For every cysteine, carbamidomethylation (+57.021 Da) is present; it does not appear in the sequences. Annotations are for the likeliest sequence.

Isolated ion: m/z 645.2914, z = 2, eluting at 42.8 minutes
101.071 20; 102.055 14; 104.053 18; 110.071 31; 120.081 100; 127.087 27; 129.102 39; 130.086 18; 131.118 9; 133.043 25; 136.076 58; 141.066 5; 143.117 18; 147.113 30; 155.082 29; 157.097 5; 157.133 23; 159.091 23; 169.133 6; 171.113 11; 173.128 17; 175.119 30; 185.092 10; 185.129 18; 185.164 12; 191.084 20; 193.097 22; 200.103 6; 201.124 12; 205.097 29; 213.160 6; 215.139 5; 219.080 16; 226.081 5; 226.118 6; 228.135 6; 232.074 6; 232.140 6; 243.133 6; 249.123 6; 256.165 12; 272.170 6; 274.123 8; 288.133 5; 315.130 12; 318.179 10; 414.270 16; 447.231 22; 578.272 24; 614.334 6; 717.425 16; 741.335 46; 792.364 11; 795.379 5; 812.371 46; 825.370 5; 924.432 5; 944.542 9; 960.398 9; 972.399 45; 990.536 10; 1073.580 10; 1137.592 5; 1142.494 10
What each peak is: 175.119 y1, 232.140 y2, 447.231 y4, 578.272 y5, 741.335 y6, 812.371 y7, 972.399 y8, 205.097 b2, 318.179 b3, 143.117 int. GL-CO, 171.113 int. GL, 191.084 int. MS-CO, 219.080 int. MS, 232.074 int. CA, 274.123 int. LC, 101.071 imm. Q, 104.053 imm. M, 120.081 imm. F, 133.043 imm. C(cam), 136.076 imm. Y
Match: FGLCAYMSQGR
ID confidence: 0.99
PTMs: only the fixed ones
Intensity explained: 51%
Cleavages seen: 8 of 10
Precursor neutral mass: 1288.568 Da
Order taken from the database: F1-G2, S8-Q9

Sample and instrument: Sample: Homo sapiens. Sample conditions: strain: M9-ENL1; material: cell lysate; extract: neutravidin pull-down with biotinylated micheliolide probe. The digesting enzyme was trypsin. Precursors were fragmented using HCD; instrument: Q Exactive Plus.